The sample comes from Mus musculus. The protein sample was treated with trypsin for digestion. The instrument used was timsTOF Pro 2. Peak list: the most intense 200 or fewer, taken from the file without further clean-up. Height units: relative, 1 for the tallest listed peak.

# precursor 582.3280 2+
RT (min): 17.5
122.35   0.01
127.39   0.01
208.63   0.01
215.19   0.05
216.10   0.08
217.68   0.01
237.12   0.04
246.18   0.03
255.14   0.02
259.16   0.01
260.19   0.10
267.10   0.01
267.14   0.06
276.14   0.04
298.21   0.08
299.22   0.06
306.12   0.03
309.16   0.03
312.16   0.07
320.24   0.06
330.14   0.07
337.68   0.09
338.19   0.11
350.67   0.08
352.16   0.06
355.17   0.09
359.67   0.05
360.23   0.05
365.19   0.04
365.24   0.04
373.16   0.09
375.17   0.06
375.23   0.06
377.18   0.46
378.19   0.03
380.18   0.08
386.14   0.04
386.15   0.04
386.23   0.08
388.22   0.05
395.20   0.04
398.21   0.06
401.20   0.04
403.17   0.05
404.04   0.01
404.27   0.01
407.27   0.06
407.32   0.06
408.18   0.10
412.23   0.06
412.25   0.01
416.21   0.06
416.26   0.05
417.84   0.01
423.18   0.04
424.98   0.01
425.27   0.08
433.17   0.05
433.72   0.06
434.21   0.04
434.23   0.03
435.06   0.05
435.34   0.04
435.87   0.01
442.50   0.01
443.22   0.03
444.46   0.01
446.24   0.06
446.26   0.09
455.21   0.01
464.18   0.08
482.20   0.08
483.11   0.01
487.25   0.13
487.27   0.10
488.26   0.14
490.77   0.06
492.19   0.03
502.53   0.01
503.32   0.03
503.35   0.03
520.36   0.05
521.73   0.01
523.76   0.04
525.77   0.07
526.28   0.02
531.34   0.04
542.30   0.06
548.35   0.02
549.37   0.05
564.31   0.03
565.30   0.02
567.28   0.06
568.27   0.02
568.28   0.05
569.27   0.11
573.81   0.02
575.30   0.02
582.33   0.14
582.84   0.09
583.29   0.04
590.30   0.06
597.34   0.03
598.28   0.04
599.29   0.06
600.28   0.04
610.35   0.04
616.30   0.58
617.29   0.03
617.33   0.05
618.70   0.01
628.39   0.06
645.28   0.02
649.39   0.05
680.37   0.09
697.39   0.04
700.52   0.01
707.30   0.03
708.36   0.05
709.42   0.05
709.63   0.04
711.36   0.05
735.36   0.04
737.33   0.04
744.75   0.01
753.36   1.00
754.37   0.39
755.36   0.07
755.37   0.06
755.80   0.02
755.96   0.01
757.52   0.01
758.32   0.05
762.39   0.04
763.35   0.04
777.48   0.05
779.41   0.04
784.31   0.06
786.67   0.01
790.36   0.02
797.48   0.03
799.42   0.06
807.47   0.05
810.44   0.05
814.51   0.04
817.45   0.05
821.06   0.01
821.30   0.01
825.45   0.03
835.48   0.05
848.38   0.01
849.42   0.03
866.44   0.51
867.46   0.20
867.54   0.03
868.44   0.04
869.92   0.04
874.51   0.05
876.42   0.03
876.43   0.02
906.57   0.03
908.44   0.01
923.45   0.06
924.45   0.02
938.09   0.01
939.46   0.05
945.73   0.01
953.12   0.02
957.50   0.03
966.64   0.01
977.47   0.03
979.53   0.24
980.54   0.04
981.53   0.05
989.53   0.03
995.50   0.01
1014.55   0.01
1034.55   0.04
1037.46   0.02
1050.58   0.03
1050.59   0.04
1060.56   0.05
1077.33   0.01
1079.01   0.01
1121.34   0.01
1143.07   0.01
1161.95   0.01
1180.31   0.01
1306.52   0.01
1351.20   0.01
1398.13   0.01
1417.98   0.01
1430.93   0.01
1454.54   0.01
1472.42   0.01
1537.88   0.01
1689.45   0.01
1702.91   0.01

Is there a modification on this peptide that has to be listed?
Nope.

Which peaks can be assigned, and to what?
487.27 -> y5, 616.30 -> y6 +E, 753.36 -> y7 +H, 377.18 -> y7(2+), 866.44 -> y8 +L, 433.72 -> y8(2+), 979.53 -> y9 +L, 1050.58 -> y10 +A, 298.21 -> b3 +LAL, 548.35 -> b5 +LH, 835.48 -> b8 +EGT, 989.53 -> b10 +GP, 255.14 -> y2-NH3, 312.16 -> y3-NH3, 412.23 -> y4-H2O, 598.28 -> y6-H2O, 599.29 -> y6-NH3, 735.36 -> y7-H2O, 849.42 -> y8-NH3, 817.45 -> b8-H2O, 807.47 -> a8, 573.81 -> prec-NH3(2+), 582.33 -> prec(2+), 216.10 -> internal GTG, 434.23 -> y8(2+) 13C, 582.84 -> prec(2+) 13C, 754.37 -> y7 13C, 755.37 -> y7 13C2, 980.54 -> y9 13C

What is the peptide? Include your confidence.
LALLHEGTGPR [99%]

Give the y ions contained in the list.
y5, y6, y7, y8, y9 and y10.

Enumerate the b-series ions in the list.
b3, b5, b8 and b10.

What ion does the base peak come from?
m/z 753.36 is identified as y7, representing the last 7 residues (HEGTGPR), charge 1+.